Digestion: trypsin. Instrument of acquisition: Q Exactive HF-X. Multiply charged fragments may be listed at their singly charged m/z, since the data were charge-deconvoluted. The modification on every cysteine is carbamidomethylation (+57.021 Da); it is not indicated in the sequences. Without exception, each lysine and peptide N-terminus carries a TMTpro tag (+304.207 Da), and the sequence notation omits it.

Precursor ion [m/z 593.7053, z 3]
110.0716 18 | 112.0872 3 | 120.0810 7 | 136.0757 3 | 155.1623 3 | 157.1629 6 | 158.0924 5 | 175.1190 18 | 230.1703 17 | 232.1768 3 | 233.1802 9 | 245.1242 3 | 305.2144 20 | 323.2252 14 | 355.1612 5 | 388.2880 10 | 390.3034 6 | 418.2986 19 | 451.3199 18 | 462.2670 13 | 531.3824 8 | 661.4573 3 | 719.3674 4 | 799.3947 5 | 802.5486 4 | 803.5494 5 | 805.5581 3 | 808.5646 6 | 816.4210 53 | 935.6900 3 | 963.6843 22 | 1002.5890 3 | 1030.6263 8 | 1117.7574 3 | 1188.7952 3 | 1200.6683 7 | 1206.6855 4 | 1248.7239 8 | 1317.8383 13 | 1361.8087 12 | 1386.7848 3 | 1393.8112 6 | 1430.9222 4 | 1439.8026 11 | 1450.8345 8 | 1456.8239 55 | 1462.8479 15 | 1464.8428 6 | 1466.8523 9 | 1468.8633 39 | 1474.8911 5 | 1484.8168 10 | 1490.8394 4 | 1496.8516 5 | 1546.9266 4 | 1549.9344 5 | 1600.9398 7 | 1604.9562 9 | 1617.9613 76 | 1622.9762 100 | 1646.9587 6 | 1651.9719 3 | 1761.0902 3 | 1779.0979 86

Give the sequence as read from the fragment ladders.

The precursor ion (m/z 593.7053, charge 3+) has a neutral mass of 1778.094 Da.

y ladder from the C-terminus, baseline water + proton = 19.018:
y1 175.1190: +156.1012 = R
y 462.2670: +287.1480 = a gap, perhaps M + R
y 719.3674: +257.1004 = a gap, perhaps A + W, or C(+57.02) + P, or E + Q
y 816.4210: +97.0536 = P
y 1248.7239: +432.3029 = K(+304.21)
y 1361.8087: +113.0848 = L/I
How far from the last y ion to MH+? 417.29 = L/I with the terminal +304.21

b ladder as read from the N-terminus, with a proton (1.007) as the base:
b1 418.2986: +417.2913 = L/I with the terminal +304.21
b2 531.3824: +113.0838 = L/I
b3 963.6843: +432.3019 = K(+304.21)
b5 1117.7574: +154.0731 = a gap, perhaps G + P
b6 1188.7952: +71.0378 = A
b7 1317.8383: +129.0431 = E
b8 1430.9222: +113.0839 = L/I
Spacing between the final b ion and MH+ minus water: 330.17 = residues left unassigned

Between the cleavages of b 1117.7574 and y 719.3674, by the precursor mass: 57.02 = G
Between the cleavages of b 1430.9222 and y 175.1190, by the precursor mass: 174.07 = tentatively S + S

Together the steps give LLKPGAEL{174.07}R, with each open stretch written as its mass. Each L may be isoleucine.

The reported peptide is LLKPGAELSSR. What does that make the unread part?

174.07: SS, 174.064 by calculation
Total: 1778.091 Da calculated, 1778.094 Da from the precursor.

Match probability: 0.99
Marked peaks: 112.0872: imm. R-NH3, 158.0924: y1-NH3, 175.1190: y1, 245.1242: y2-NH3, 305.2144: intact tag, 355.1612: internal PGAE, 390.3034: a1, 418.2986: b1, 462.2670: y4, 531.3824: b2, 719.3674: y7, 799.3947: y8-NH3, 816.4210: y8, 935.6900: a3, 963.6843: b3, 1117.7574: b5, 1188.7952: b6, 1248.7239: y9, 1317.8383: b7, 1361.8087: y10, 1430.9222: b8, 1779.0979: p